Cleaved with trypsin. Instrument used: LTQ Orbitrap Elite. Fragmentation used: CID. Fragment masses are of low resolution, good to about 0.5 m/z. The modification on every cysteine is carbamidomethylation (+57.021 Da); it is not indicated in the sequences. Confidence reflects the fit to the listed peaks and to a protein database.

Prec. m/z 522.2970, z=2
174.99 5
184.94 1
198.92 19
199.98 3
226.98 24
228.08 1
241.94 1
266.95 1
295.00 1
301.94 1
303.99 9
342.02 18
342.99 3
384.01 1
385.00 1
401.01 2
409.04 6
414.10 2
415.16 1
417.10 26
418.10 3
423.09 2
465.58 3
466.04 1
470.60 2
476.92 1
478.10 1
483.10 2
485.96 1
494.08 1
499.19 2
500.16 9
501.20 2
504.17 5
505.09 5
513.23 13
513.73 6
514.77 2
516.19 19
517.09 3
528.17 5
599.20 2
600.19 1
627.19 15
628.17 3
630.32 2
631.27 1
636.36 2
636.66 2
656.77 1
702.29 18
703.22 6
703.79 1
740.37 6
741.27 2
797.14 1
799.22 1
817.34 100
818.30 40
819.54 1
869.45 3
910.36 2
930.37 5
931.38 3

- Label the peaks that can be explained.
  {"174.99": "y1", "198.92": "a2", "226.98": "b2", "303.99": "y2", "342.02": "b3", "409.04": "y6 2+", "417.10": "y3", "418.10": "y3 iso1", "465.58": "y7 2+", "499.19": "y4-NH3", "500.16": "a4", "513.23": "parent-H2O 2+", "516.19": "y4", "517.09": "y4 iso1", "528.17": "b4", "599.20": "a5", "627.19": "b5", "628.17": "b5 iso1", "702.29": "y5", "703.22": "y5 iso1", "740.37": "b6", "741.27": "b6 iso1", "817.34": "y6", "818.30": "y6 iso1", "869.45": "b7", "930.37": "y7", "931.38": "y7 iso1"}

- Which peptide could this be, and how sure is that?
  LLDWVIER - firm

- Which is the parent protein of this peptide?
  DNA topoisomerase 4 subunit B (parE, A0A7W9ZWT3, Rhizobium leguminosarum), residues 439 to 446; number of other genes with the same peptide: 1.